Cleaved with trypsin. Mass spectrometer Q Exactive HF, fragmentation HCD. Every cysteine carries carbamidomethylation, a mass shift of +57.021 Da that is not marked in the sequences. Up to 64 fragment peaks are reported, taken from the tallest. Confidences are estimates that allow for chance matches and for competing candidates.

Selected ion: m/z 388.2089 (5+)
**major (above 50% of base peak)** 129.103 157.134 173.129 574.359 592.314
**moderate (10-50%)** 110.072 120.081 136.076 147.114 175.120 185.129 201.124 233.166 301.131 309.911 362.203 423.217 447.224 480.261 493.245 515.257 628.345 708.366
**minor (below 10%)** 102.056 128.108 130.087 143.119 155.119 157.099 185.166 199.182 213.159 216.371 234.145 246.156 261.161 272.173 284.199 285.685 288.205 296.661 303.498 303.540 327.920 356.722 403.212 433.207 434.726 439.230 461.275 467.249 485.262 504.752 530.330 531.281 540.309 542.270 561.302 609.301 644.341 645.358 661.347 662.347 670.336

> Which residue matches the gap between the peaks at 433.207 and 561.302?
They sit 128.095 apart, and that matches lysine (K) (residue mass 128.095).

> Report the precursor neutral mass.
The calculation (m/z − 1.00728) × 5 returns 1936.008 Da.

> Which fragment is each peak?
{"y1 +R": 175.120, "y3 +EE": 433.207, "y4 +K": 561.302, "y5 +T": 662.347, "y8(2+) +PSI": 480.261, "y11(2+) +DQH": 670.336, "y11(3+)": 447.224, "y14(3+) +DGL": 542.270, "b2 +AL": 185.129, "y5-18": 644.341, "y7-17(2+)": 423.217, "a2": 157.134, "imm. E": 102.056, "imm. H": 110.072}

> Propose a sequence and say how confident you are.
ALKDGLDQHPSITKEER [99%]

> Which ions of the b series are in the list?
b2.

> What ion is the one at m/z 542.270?
The annotation at m/z 542.270 is y14(3+), which stands for the last 14 residues (DGLDQHPSITKEER), charge 3+.